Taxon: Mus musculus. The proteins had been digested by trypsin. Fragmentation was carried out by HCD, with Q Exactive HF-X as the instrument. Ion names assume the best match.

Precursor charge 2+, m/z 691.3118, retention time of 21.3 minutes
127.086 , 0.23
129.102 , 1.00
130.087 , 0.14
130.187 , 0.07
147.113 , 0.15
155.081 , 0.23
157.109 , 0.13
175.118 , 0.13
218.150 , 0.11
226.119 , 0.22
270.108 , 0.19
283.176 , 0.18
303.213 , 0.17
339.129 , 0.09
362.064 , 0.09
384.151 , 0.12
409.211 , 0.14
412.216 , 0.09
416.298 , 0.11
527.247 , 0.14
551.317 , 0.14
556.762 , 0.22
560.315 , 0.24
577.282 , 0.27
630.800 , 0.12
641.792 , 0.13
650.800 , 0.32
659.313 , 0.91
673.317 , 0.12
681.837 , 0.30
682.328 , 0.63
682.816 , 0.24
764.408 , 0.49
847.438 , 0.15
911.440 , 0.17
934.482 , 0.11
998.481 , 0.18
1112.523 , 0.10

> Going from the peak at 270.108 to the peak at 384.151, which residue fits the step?
The step is 114.043; asparagine (N) has residue mass 114.043 and matches it.

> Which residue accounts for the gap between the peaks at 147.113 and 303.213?
The difference is 156.100, which corresponds to arginine (R), residue mass 156.101.

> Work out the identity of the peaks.
147.113,y1 +K
303.213,y2 +R
560.315,y5 +GAE
764.408,y7 +GF
911.440,y8 +M[+15.9949]
998.481,y9 +S
1112.523,y10 +N
556.762,y10++
155.081,b2 +GP
270.108,b3 +D
384.151,b4 +N
129.102,y1-H2O
130.087,y1-NH3
847.438,y8-CH4SO
127.086,a2
659.313,prec-CH4SO++

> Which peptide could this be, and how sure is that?
GPDNSM[+15.9949]GFGAERK
Conf.: 0.99

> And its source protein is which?
Cold shock domain-containing protein E1 (Csde1, Q91W50), residues 778 to 790.

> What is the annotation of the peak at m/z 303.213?
m/z 303.213 is y2: the last 2 residues (RK), charge 1+.